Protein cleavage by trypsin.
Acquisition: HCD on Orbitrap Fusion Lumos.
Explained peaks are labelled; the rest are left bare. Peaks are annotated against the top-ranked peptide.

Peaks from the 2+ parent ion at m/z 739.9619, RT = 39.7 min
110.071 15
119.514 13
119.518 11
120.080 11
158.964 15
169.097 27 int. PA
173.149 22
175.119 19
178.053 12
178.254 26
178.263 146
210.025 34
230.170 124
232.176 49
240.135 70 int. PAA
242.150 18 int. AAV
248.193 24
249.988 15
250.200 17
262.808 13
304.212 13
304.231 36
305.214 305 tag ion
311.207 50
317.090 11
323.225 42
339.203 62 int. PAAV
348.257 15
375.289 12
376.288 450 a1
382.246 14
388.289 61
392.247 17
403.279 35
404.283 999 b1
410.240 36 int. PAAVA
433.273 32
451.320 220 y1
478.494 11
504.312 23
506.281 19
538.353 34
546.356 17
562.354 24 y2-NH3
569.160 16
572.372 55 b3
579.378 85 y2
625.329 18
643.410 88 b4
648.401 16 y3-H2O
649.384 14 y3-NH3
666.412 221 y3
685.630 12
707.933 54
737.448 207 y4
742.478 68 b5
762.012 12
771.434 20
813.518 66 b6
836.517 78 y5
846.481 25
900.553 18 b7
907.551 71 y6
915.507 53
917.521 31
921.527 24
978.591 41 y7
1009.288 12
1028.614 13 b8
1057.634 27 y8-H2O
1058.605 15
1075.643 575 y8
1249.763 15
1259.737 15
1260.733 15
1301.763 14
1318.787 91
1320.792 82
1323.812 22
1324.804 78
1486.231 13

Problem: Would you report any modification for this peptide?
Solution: Yep: a TMTpro tag on the N-terminus and a TMTpro tag on K9.

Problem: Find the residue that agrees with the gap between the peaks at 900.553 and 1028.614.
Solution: Measured gap 128.061 versus residue mass 128.059: a match to glutamine (Q).

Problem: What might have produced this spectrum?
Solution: [TMTpro]-VPAAVASQK[TMTpro]
Chance of being right: 0.99

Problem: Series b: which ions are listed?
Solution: b1, b3, b4, b5, b6, b7 and b8.